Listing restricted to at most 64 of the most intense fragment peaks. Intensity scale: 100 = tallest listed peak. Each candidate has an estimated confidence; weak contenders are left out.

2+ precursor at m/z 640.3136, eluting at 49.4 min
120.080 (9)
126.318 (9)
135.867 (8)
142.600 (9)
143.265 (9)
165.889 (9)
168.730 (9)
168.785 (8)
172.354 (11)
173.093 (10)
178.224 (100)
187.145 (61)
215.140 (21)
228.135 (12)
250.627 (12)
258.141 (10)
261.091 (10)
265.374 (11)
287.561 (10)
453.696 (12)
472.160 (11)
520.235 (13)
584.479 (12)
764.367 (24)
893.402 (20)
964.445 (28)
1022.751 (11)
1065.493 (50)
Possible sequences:
* TLTAEMIEESR - 0.99
PTMs: none; Monoisotopic mass: 1278.6126 Da; Precursor mass error: +0.1 ppm; Explained intensity: 46%; Bonds covered: 5 of 10; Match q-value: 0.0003; Taxon: Plasmodium berghei; Neutral mass: 1278.613 Da; Residues whose order the peaks leave open: T1-L2, M6-I7, E8-R11
Fragment matches:
120.080 (9) <?>
126.318 (9) <?>
135.867 (8) <?>
142.600 (9) <?>
143.265 (9) <?>
165.889 (9) <?>
168.730 (9) <?>
168.785 (8) <?>
172.354 (11) <?>
173.093 (10) <int(TA)>
178.224 (100) <?>
187.145 (61) <a2>
215.140 (21) <b2>
228.135 (12) <?>
250.627 (12) <?>
258.141 (10) <?>
261.091 (10) <int(EM)>
265.374 (11) <?>
287.561 (10) <?>
453.696 (12) <?>
472.160 (11) <?>
520.235 (13) <y4>
584.479 (12) <?>
764.367 (24) <y6>
893.402 (20) <y7>
964.445 (28) <y8>
1022.751 (11) <?>
1065.493 (50) <y9>

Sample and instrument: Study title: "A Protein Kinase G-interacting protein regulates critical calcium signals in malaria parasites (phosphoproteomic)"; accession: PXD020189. Sample from Plasmodium berghei ANKA. Sample details: strain: ANKA. Proteolysis was carried out with trypsin. Run on Orbitrap Fusion Lumos.